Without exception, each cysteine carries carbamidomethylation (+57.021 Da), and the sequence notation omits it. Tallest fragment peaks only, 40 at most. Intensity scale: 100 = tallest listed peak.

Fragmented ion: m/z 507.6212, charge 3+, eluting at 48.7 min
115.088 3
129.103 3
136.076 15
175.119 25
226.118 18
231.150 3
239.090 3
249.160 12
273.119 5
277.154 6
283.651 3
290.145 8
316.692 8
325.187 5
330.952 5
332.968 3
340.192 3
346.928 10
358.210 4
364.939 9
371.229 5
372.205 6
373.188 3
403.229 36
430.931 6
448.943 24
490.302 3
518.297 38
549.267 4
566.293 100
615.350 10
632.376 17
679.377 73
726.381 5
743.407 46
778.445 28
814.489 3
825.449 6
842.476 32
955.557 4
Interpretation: KLEFPQVLYLDR [very strong]
Modifications: none | Molecular formula: C72H113N17O19 | Calculated mass: 1519.8399 Da | Precursor mass error: +1.3 ppm | Bonds covered: 9 of 11 | Species: Homo sapiens
Fragment annotation:
- 175.119: y1
- 290.145: y2
- 403.229: y3
- 566.293: y4
- 283.651: y4(2+)
- 679.377: y5
- 340.192: y5(2+)
- 778.445: y6
- 371.229: b3
- 518.297: b4
- 615.350: b5
- 743.407: b6
- 372.205: b6(2+)
- 842.476: b7
- 955.557: b8
- 273.119: y2-NH3
- 549.267: y4-NH3
- 726.381: b6-NH3
- 825.449: b7-NH3
- 490.302: a4
- 226.118: int(PQ)
- 249.160: int(LY-CO)
- 277.154: int(LY)
- 325.187: int(PQV)
- 373.188: int(FPQ)
- 136.076: immonium Y

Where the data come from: The sample was prepared from Homo sapiens. Fragmented using HCD.